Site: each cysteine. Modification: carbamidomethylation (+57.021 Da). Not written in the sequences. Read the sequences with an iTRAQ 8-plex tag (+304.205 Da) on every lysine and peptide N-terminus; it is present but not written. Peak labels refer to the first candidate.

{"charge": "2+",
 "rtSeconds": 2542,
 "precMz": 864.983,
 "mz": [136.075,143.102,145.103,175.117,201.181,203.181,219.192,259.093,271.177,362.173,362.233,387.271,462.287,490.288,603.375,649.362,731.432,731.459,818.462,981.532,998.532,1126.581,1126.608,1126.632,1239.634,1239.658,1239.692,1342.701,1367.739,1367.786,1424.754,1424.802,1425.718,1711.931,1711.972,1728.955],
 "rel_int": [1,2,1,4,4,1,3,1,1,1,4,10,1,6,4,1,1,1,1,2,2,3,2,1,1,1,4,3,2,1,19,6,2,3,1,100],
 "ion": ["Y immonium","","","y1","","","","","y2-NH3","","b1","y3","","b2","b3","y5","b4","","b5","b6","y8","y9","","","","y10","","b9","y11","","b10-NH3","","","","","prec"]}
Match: GQIQSYVFDVIR (confidence 0.99)
Molecular formula: C72[13C]7H125N20[15N]O22 | Order not shown by the fragments: F8-D9, V10-I11

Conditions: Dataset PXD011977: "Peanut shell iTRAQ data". Origin (species): Arachis hypogaea. Conditions of this sample: run type: fraction series; material: shell; extract: high-pH reversed-phase peptide fraction; itraq channels: mixed treatment conditions. Digested with trypsin. Acquisition instrument: TripleTOF 5600.